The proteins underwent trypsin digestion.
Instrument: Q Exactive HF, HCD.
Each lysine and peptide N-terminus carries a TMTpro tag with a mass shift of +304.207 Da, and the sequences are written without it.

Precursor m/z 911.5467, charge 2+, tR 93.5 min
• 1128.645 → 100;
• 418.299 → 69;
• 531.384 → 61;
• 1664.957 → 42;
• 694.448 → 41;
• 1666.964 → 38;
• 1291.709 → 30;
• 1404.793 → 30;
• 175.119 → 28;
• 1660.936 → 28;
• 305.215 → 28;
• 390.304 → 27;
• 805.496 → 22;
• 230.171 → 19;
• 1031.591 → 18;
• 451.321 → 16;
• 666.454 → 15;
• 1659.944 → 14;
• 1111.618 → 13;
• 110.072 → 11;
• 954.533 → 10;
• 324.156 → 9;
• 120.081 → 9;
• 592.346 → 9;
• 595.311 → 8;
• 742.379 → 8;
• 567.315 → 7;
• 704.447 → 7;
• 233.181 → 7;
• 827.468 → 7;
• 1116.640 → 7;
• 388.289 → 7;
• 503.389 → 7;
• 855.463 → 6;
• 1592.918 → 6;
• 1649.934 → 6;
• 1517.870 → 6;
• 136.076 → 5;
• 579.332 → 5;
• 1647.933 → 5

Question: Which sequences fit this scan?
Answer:
1. LLYPPETGLFLVR: secure, 99%

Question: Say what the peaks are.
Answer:
- imm(F), 120.081
- imm(Y), 136.076
- y1, 175.119
- tag ion, 305.215
- int(PPE), 324.156
- a1, 390.304
- b1, 418.299
- a2, 503.389
- b2, 531.384
- int(PPETGL), 595.311
- a3, 666.454
- b3, 694.448
- y6, 704.447
- y7, 805.496
- y9, 1031.591
- y10-NH3, 1111.618
- y10, 1128.645
- y11, 1291.709
- y12, 1404.793

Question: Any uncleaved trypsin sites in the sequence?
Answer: Missed sites: 0.

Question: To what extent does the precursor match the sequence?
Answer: Since the calculated m/z is 911.5435, the error works out to +3.5 ppm.

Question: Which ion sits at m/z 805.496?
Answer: The peak at m/z 805.496 is y7: the last 7 residues (TGLFLVR), charge 1+.